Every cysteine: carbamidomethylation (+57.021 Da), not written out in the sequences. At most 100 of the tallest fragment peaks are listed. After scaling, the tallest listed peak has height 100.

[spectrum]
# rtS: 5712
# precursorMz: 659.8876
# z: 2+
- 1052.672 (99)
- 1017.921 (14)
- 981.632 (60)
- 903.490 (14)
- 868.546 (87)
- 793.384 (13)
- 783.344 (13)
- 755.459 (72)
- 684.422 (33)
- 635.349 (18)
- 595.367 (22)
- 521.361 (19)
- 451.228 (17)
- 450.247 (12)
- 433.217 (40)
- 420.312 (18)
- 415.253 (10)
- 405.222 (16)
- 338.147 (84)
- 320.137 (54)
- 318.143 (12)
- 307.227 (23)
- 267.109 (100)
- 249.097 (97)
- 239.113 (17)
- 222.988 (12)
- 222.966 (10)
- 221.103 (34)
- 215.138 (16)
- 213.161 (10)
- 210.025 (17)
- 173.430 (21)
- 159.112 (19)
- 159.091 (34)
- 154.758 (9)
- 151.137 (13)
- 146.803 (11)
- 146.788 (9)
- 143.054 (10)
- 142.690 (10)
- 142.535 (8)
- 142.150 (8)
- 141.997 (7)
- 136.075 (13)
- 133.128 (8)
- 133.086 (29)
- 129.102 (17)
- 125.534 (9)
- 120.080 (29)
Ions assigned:
151.137  y1
307.227  y3
420.312  y4
521.361  y5
684.422  y6
755.459  y7
868.546  y8
981.632  y9
1052.672  y10
595.367  y11^2
267.109  b2
338.147  b3
451.228  b4
635.349  b6
133.128  y1-H2O
249.097  b2-H2O
320.137  b3-H2O
433.217  b4-H2O
239.113  a2
215.138  internal-TL
136.075  imm Y
Possible sequences:
#1 EHALLAYTLGVK[+4.0251] (99%)
Error: +0.9 ppm
Matched intensity: 69%
Bonds covered: 10 of 11
Measured neutral mass: 1317.761 Da
Order taken from the database: G10-V11

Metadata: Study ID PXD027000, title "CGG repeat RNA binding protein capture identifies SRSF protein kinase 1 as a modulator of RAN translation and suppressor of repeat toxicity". The biological source of the sample is Homo sapiens. The sample: strain: HEK293T; material: cells; extract: FLAG pull-down of PP7-tagged RNA. The proteins underwent trypsin digestion. Spectra from Orbitrap Fusion, fragmentation method HCD.